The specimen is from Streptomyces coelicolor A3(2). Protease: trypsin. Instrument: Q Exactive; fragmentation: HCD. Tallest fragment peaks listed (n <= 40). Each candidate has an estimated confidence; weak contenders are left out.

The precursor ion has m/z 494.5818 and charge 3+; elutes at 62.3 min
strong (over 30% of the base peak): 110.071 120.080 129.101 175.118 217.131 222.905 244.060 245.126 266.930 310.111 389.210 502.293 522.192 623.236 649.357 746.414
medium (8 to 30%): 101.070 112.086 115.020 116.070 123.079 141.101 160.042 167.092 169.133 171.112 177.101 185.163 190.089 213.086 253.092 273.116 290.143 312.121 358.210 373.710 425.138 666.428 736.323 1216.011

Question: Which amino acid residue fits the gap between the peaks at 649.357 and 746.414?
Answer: The peaks are 97.057 apart, matching proline (P) with residue mass 97.053.

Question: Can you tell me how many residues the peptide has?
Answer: 13 residues.

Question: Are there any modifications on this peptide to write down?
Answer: Negative.

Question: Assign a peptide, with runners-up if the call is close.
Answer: TPDGHDIPFLVDR
Confidence: secure, 99%

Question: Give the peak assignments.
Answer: 110.07 (imm. H), 112.09 (imm. R-NH3), 120.08 (imm. F), 171.11 (a2), 175.12 (y1), 213.09 (int. PD), 217.13 (int. PF-CO), 245.13 (int. PF), 253.09 (int. HD), 273.12 (y2-NH3), 290.14 (y2), 310.11 (int. DGH), 312.12 (b6^2), 358.21 (int. IPF), 373.71 (y6^2), 389.21 (y3), 425.14 (int. DGHD), 502.29 (y4), 522.19 (int. PDGHD), 623.24 (b6), 649.36 (y5), 736.32 (b7), 746.41 (y6)

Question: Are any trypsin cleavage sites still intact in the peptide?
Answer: No missed sites.

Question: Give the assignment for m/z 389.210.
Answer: You are looking at y3 at m/z 389.210, which corresponds to the last 3 residues (VDR), charge 1+.

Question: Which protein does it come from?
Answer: Glycosyltransferase (SCO2590, Q8CJZ1), residues 762 to 774.

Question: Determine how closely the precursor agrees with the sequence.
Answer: The expected m/z is 494.5843, making the error -5.0 ppm.